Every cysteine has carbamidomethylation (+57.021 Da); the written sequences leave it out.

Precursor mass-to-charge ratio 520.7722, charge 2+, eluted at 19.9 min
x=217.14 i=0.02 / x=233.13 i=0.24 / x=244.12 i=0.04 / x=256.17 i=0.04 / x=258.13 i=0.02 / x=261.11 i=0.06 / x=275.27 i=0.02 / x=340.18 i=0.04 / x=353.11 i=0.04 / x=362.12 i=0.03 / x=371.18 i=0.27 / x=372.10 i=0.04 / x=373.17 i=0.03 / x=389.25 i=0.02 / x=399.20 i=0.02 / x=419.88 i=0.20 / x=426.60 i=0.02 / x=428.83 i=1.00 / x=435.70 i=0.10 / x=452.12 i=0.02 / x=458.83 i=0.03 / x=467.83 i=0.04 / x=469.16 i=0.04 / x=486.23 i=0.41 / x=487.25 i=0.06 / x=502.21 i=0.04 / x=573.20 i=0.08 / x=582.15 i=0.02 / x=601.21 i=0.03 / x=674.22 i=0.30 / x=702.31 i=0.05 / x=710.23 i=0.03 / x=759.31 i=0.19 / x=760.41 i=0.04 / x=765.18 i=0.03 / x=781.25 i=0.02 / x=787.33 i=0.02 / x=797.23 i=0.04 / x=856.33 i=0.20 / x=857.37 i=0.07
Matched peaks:
* 275.27 = y2 +QK
* 389.25 = y3 +N
* 486.23 = y4 +P
* 601.21 = y5 +D
* 702.31 = y6 +T
* 759.31 = y7 +G
* 856.33 = y8 +P
* 428.83 = y8++
* 258.13 = y2-NH3
* 469.16 = y4-NH3
* 419.88 = y8-H2O++
* 371.18 = y3-H2O or y7-H2O++
* 487.25 = y4 iso1
* 760.41 = y7 iso1
* 857.37 = y8 iso1
Putative IDs:
  ALPGTDPNQK, probability 99%
Formula: C44H73N13O16; Theoretical neutral mass: 1039.5298 Da; Share of listed intensity explained: 66%; Bond coverage: 7 of 9; Measured neutral mass: 1039.530 Da; Stretches of unproven order: A1-L2, Q9-K10

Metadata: Species of origin: Bacillus subtilis subsp. subtilis NCIB 3610 = ATCC 6051 = DSM 10. Experimental condition: strain: NCIB 3610; material: pellicle biofilm cells; time: 32 h. Digestion was done with trypsin. The spectra were recorded with HCD fragmentation. Low-resolution MS/MS; allow 0.5 m/z on fragment masses.